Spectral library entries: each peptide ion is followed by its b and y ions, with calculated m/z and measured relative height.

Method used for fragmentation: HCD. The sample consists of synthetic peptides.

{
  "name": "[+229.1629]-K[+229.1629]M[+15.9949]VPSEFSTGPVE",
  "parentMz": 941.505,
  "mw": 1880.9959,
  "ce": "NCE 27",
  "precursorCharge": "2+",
  "mzs": [148.060, 247.129, 344.182, 401.203, 502.251, 573.833, 587.428, 589.283, 647.367, 690.883, 734.464, 736.351, 741.407, 769.918, 818.444, 833.532, 865.394, 867.979, 1017.617, 1049.479, 1146.659, 1293.728, 1380.760, 1481.807, 1538.829],
  "intensities": [1, 4, 42, 32, 15, 13, 7, 9, 20, 23, 4, 6, 41, 80, 12, 22, 2, 100, 2, 10, 7, 9, 10, 7, 10],
  "ann": ["y1", "y2", "y3", "y4", "y5", "b6++", "b1", "y6", "b7++", "b8++", "b2", "y7", "b9++", "b10++", "b11++", "b3", "y8", "b12++", "b5", "y10", "b6", "b7", "b8", "b9", "b10"]
}

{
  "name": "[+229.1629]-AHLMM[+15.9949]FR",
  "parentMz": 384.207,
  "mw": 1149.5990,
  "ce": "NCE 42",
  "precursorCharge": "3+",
  "mzs": [175.119, 219.637, 276.179, 301.207, 322.187, 438.266, 469.223, 551.350, 600.263],
  "intensities": [33, 17, 5, 100, 14, 77, 3, 6, 2],
  "ann": ["y1", "b2++", "b3++", "b1", "y2", "b2", "y3", "b3", "y4"]
}

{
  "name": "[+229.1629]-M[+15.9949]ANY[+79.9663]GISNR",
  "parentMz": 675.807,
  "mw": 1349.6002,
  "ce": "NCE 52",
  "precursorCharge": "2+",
  "mzs": [175.119, 289.162, 376.194, 377.206, 448.243, 489.278, 546.299, 562.286, 789.329, 903.372, 974.409, 975.421],
  "intensities": [100, 29, 28, 10, 2, 6, 10, 5, 2, 2, 5, 1],
  "ann": ["y1", "y2", "y3", "b1", "b2", "y4", "y5", "b3", "y6", "y7", "y8", "b6"]
}

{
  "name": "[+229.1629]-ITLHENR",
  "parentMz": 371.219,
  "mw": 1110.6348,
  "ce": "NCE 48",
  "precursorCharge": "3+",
  "mzs": [175.119, 278.135, 289.162, 343.254, 418.204, 444.302, 555.263, 557.386],
  "intensities": [46, 6, 34, 100, 21, 41, 7, 4],
  "ann": ["y1", "y4++", "y2", "b1", "y3", "b2", "y4", "b3"]
}

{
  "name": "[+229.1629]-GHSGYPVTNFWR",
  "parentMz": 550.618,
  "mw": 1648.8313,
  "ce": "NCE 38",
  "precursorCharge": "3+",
  "mzs": [175.119, 212.629, 256.145, 284.656, 287.192, 361.198, 366.187, 414.714, 424.251, 460.243, 464.248, 508.267, 511.283, 568.304, 622.310, 723.357, 731.367, 822.426, 919.478, 1082.542, 1139.563],
  "intensities": [22, 25, 29, 76, 9, 9, 29, 4, 37, 11, 2, 10, 16, 84, 20, 100, 57, 41, 78, 2, 2],
  "ann": ["y1", "b2++", "b3++", "b4++", "b1", "y2", "b5++", "b6++", "b2", "y7++", "b7++", "y3", "b3", "b4", "y4", "y5", "b5", "y6", "y7", "y8", "y9"]
}

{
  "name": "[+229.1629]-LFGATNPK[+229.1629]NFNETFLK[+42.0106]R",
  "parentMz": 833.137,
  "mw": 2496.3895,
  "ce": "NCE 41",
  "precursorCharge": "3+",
  "mzs": [175.119, 343.254, 345.224, 458.309, 490.323, 547.344, 605.377, 618.381, 644.395, 701.416, 706.425, 719.429, 774.951, 831.972, 832.970, 833.472, 835.467, 889.991, 896.493, 930.525, 940.515, 947.017, 949.510, 1004.544, 1077.093, 1078.078, 1096.579, 1210.621, 1664.932],
  "intensities": [77, 92, 16, 11, 35, 41, 14, 44, 16, 30, 30, 30, 10, 14, 56, 100, 12, 9, 21, 5, 4, 9, 17, 6, 3, 11, 19, 23, 8],
  "ann": ["y1", "b1", "y2", "y3", "b2", "b3", "y4", "b4", "b8++", "b9++", "y5", "b5", "b10++", "b11++", "y11++", "b6", "y6", "y12++", "b12++", "b7", "y13++", "b13++", "y7", "y15++", "b15++", "y16++", "y8", "y9", "y11"]
}

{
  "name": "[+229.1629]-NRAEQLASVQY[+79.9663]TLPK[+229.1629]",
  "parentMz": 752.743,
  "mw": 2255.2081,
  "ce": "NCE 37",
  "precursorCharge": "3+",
  "mzs": [237.168, 250.661, 350.701, 376.276, 414.730, 471.272, 473.328, 500.314, 506.790, 529.778, 550.307, 586.413, 599.841, 663.870, 687.460, 700.394, 785.385, 828.453, 835.909, 892.451, 930.490, 941.537, 1012.574, 1099.606, 1198.674, 1326.733],
  "intensities": [4, 1, 5, 20, 8, 8, 100, 1, 15, 1, 30, 9, 11, 26, 11, 4, 10, 3, 4, 1, 7, 3, 4, 5, 4, 1],
  "ann": ["y2++", "b2++", "b4++", "y1", "b5++", "b6++", "y2", "b2", "b7++", "y6++", "b8++", "y3", "b9++", "b10++", "y4", "b4", "b11++", "b5", "b12++", "b13++", "y5", "b6", "b7", "b8", "b9", "b10"]
}

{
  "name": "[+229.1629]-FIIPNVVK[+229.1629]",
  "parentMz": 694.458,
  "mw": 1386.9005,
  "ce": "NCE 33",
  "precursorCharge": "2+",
  "mzs": [376.276, 377.239, 393.258, 475.344, 490.323, 574.413, 603.407, 688.456, 785.508, 814.502, 898.592, 913.571, 1011.676, 1012.639],
  "intensities": [19, 26, 2, 10, 52, 5, 59, 4, 100, 5, 20, 5, 11, 6],
  "ann": ["y1", "b1", "y5++", "y2", "b2", "y3", "b3", "y4", "y5", "b5", "y6", "b6", "y7", "b7"]
}

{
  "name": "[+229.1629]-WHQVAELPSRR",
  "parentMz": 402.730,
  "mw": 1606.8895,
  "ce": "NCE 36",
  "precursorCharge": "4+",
  "mzs": [175.119, 258.156, 277.158, 314.698, 331.220, 341.187, 379.219, 390.721, 398.223, 414.738, 416.250, 418.252, 426.240, 464.272, 490.761, 515.305, 528.301, 553.308, 628.389, 681.367, 757.432, 828.469],
  "intensities": [100, 44, 26, 63, 4, 68, 19, 10, 3, 83, 63, 11, 6, 45, 3, 35, 18, 81, 12, 11, 4, 6],
  "ann": ["y1", "y4++", "b2++", "y5++", "y2", "b3++", "y6++", "b4++", "y10+++", "y7++", "b1", "y3", "b5++", "y8++", "b6++", "y4", "y9++", "b2", "y5", "b3", "y6", "y7"]
}